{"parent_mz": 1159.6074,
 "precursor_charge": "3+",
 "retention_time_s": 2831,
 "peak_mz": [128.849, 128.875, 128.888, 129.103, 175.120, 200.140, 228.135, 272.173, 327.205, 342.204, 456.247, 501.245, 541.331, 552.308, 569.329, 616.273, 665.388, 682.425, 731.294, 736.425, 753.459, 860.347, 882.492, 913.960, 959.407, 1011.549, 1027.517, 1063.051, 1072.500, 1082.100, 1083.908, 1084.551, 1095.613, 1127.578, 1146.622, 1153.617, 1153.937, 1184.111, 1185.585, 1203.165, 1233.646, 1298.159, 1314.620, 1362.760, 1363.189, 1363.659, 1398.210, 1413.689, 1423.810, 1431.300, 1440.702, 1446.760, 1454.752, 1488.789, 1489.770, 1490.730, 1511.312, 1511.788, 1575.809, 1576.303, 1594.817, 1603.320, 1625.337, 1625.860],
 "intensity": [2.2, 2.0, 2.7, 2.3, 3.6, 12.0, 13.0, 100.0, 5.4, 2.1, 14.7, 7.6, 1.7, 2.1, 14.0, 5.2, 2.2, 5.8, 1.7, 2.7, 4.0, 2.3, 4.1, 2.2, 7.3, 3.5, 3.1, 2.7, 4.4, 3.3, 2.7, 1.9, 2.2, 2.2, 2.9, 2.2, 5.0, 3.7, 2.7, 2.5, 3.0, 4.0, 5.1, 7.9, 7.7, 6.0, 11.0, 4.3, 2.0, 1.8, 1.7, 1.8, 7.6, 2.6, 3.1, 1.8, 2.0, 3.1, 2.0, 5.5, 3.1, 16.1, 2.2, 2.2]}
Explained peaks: y1 (175.120), y2 (272.173), y5 (501.245), y6 (616.273), y7 (731.294), y8 (860.347), y9 (959.407), y10 (1072.500), y11 (1185.585), y12 (1314.620), y13 (1413.689), y17^2 (913.960), y20^2 (1027.517), y21^2 (1063.051), y23^2 (1184.111), y24^2 (1233.646), y25^2 (1298.159), y27^2 (1398.210), y28^2 (1454.752), y29^2 (1511.312), y30^2 (1575.809), y31^2 (1625.337), b2 (228.135), b3 (327.205), b4 (456.247), b5 (569.329), b6 (682.425), b7 (753.459), b8 (882.492), b9 (1011.549), b13 (1423.810), b21^2 (1082.100), b22^2 (1146.622), b23^2 (1203.165), b27^2 (1431.300), b28^2 (1488.789), b31^2 (1603.320), b5-17 (552.308), b6-17 (665.388), b7-17 (736.425), b31-17^2 (1594.817), a2 (200.140), precursor-18^3 (1153.617), precursor-17^3 (1153.937), IVE internal (342.204), y30^2 13C (1576.303)
Top hit: NIVELLAEEVNKAGGINGNKVELIVEDDGGDPR
Confidence in the match: very strong, 99%
Alternatives: none in contention
Elemental formula: C148H246N42O54 | Explained intensity: 85% | Backbone bonds with an ion: 23 of 32 | Protein match: Amino acid ABC transporter, periplasmic-binding protein (DVU_0712, Q72E67) | Neutral mass: 3475.800 Da | Order not shown by the fragments: N1-I2, N11-K12, G14-I16, N17-K20, G29-D31

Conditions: The study covers Nitratidesulfovibrio vulgaris str. Hildenborough and Methanococcus maripaludis S2. Sample conditions: material: whole cells; medium: CCMA medium, anaerobic, 37 °C; time: stationary phase. The peptides come from proteins digested with trypsin. Tandem mass spectra were obtained on Orbitrap Exploris 480 by means of HCD fragmentation.